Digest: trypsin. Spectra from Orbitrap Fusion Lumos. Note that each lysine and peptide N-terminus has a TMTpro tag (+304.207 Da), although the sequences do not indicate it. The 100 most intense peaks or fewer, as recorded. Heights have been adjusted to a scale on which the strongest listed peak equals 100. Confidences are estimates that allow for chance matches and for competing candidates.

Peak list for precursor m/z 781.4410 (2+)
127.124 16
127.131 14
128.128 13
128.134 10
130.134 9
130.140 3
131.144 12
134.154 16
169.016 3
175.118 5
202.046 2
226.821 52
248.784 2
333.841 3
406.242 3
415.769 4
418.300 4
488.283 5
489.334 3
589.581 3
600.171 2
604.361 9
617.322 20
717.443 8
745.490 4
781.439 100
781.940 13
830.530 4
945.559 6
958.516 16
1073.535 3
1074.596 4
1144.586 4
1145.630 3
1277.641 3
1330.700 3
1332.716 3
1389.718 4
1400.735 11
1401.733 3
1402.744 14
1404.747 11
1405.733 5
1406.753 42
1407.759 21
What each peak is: tag reporter at 127.124, tag reporter at 127.131, tag reporter at 128.128, tag reporter at 128.134, tag reporter at 130.134, tag reporter at 130.140, tag reporter at 131.144, tag reporter at 134.154, y1 at 175.118, b1 at 418.300, y4 at 488.283, b2 at 489.334, b3 at 604.361, y5 at 617.322, b4 at 717.443, p(2+) at 781.439, p(2+) isotope at 781.940, b5 at 830.530, b6 at 945.559, y8 at 958.516, y9 at 1073.535, b7 at 1074.596, y10 at 1144.586, b8 at 1145.630
Candidate peptides:
#1 LADLLDEALER (very strong)
Formula: C62[13C]7H117N15[15N]2O23
Precursor mass error: -0.6 ppm
Matched intensity: 60%
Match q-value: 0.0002
Order not shown by the fragments: L9-E10